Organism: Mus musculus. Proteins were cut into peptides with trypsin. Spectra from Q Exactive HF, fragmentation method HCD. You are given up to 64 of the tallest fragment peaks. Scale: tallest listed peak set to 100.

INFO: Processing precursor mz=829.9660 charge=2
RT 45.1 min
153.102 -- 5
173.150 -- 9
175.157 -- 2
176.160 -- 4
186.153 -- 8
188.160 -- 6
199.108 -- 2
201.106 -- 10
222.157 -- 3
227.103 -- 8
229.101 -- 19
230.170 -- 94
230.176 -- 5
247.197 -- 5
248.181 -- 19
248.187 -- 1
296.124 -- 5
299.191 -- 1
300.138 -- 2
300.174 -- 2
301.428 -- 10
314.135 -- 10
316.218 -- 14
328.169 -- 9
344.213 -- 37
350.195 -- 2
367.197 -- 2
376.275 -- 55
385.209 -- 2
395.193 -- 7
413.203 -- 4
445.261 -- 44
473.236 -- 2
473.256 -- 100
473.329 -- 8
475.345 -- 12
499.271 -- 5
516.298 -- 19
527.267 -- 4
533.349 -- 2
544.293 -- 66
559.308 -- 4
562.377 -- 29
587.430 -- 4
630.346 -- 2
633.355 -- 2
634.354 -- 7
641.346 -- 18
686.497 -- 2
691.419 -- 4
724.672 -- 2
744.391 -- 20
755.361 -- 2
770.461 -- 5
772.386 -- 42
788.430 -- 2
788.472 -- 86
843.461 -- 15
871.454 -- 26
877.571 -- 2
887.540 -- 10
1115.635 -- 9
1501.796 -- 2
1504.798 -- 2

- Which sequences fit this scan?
  (tmt)-NEAPMVPESVK(tmt)
Reliability: confident

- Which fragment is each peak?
  199.108 internal-PE-CO
201.106 internal-PM-CO
227.103 internal-PE
229.101 internal-PM
230.170 intact tag
296.124 internal-PES-H2O
300.138 internal-APM
314.135 internal-PES
316.218 a(1)
328.169 internal-PMV
344.213 b(1)
376.275 y(1)
413.203 internal-VPES
445.261 a(2)
473.256 b(2)
475.345 y(2)
516.298 a(3)
527.267 b(3)-NH3
544.293 b(3)
562.377 y(3)
641.346 b(4)
691.419 y(4)
744.391 a(5)
755.361 b(5)-NH3
770.461 y(5)-H2O
772.386 b(5)
788.472 y(5)
843.461 a(6)
871.454 b(6)
887.540 y(6)
1115.635 y(8)

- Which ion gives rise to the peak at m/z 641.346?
  m/z 641.346 corresponds to b(4), i.e. the first 4 residues (NEAP), charge 1+.

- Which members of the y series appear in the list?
  y1, y2, y3, y4, y5, y6 and y8.

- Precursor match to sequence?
  The calculated m/z is 829.9630, so the error is +3.6 ppm.

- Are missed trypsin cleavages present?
  None.